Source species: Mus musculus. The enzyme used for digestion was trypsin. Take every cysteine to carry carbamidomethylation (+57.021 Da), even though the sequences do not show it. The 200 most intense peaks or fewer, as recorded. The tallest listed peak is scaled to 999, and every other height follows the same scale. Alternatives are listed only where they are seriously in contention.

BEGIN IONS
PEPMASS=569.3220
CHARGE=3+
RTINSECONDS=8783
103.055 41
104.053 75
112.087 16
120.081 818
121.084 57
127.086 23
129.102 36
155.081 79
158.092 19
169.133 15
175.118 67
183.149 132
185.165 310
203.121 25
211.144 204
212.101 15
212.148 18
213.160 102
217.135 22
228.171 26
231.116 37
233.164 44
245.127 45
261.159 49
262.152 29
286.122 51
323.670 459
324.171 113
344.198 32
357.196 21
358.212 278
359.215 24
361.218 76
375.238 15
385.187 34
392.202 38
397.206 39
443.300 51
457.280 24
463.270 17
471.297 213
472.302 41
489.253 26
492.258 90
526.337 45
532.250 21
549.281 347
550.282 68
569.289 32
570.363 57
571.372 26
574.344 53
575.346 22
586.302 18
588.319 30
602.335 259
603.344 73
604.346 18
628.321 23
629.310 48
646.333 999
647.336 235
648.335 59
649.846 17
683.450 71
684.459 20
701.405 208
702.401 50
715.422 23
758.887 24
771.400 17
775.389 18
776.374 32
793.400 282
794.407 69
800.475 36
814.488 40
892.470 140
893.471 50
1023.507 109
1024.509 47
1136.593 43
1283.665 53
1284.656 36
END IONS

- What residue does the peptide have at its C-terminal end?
  The residue is arginine (R).

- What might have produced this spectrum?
  VLPLFLMVFPGMVSR
Chance of being right: 99%
Not ruled out: -

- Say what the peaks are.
  104.053 (immonium M), 112.087 (immonium R-NH3), 120.081 (immonium F), 121.084 (immonium F 13C), 127.086 (int(PG-CO)), 155.081 (int(PG)), 158.092 (y1-NH3), 175.118 (y1), 183.149 (int(LP-CO)), 185.165 (a2), 203.121 (int(MV-CO)), 211.144 (int(LP)), 212.148 (int(LP) 13C), 213.160 (b2), 231.116 (int(MV)), 233.164 (int(LF-CO)), 245.127 (y2-NH3), 261.159 (int(LF)), 262.152 (y2), 286.122 (int(PGM)), 323.670 (y6²⁺), 324.171 (y6²⁺ 13C), 344.198 (y3-NH3), 358.212 (int(PLF)), 359.215 (int(PLF) 13C), 361.218 (y3), 385.187 (int(PGMV)), 392.202 (int(FLM)), 397.206 (y7²⁺), 471.297 (int(LPLF)), 472.302 (int(LPLF) 13C), 492.258 (y4), 532.250 (y5-NH3), 549.281 (y5), 550.282 (y5 13C), 602.335 (int(PLFLM)), 603.344 (int(PLFLM) 13C), 604.346 (int(PLFLM) 13C2), 628.321 (y6-H2O), 629.310 (y6-NH3), 646.333 (y6), 647.336 (y6 13C), 648.335 (y6 13C2), 683.450 (b6), 684.459 (b6 13C), 701.405 (int(PLFLMV)), 775.389 (y7-H2O), 776.374 (y7-NH3), 793.400 (y7), 794.407 (y7 13C), 814.488 (b7), 892.470 (y8), 893.471 (y8 13C), 1023.507 (y9), 1024.509 (y9 13C), 1136.593 (y10), 1283.665 (y11)

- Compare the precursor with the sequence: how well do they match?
  The expected m/z is 569.3226, making the error -1.0 ppm.